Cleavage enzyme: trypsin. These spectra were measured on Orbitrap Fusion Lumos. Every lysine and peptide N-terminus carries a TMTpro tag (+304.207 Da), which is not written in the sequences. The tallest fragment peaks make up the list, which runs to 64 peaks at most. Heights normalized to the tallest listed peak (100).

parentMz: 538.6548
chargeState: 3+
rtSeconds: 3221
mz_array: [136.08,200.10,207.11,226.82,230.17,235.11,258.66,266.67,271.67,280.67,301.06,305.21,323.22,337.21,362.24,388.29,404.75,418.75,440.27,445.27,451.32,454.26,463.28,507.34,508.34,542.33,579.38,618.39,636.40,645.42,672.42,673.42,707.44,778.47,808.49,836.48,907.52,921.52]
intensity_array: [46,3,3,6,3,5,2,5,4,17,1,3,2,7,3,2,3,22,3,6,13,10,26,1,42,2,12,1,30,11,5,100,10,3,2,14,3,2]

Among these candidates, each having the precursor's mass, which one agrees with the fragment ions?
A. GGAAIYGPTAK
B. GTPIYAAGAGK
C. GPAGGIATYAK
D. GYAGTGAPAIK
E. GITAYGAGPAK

Select B (GTPIYAAGAGK). A count of matched b and y ions gives 2 for A, 11 for B, 2 for C, 2 for D and 2 for E.

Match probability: 0.99
Marked peaks: 136.08 (Imm-Y); 200.10 (int(AAG)); 207.11 (int(YA-28)); 235.11 (int(YA)); 305.21 (cleaved tag); 362.24 (b1); 445.27 (b2-18); 451.32 (y1); 463.28 (b2); 508.34 (y2); 542.33 (b3-18); 579.38 (y3); 618.39 (y4-18); 636.40 (y4); 645.42 (a4); 673.42 (b4); 707.44 (y5); 778.47 (y6); 808.49 (a5); 836.48 (b5); 907.52 (b6)